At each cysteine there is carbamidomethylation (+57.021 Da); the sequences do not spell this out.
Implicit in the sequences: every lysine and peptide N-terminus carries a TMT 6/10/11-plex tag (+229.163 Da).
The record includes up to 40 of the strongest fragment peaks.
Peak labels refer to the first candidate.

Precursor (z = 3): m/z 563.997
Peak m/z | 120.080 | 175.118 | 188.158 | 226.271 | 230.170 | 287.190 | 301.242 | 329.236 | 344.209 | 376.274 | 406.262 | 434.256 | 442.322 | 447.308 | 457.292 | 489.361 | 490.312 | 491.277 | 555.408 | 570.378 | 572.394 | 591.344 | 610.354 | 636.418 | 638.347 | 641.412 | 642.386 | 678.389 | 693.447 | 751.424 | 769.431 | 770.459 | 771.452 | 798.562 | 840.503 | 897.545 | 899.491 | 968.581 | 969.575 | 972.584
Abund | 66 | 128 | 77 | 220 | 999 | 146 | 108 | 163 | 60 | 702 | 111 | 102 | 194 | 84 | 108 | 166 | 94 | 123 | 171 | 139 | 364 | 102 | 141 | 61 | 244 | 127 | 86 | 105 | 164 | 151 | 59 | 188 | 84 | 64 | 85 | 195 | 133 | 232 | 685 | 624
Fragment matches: 376.27 y1, 490.31 y2, 678.39 y4, 344.21 b1, 457.29 b2, 570.38 b3, 641.41 b4, 770.46 b5, 899.49 b6, 230.17 whole tag
First choice: NILAEELSTNK
Estimated probability: 99%
Molecular formula: C68[13C]8H130N16[15N]2O24
Calculated monoisotopic mass: 1688.9714 Da
Matched intensity: 34%
Cleavages seen: 9 of 10
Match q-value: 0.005
Protein's organism: Homo sapiens
Precursor neutral mass: 1688.969 Da
Order taken from the database: S8-T9

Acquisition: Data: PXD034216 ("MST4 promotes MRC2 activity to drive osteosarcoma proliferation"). Derived from Homo sapiens. Recorded for this sample: strain: SaOS-2; material: osteosarcoma cells; tmt mix: MST4 overexpression and empty vector control, three replicates each. Proteins were subjected to digestion with trypsin. Spectra were acquired by HCD fragmentation; the instrument was Orbitrap Fusion.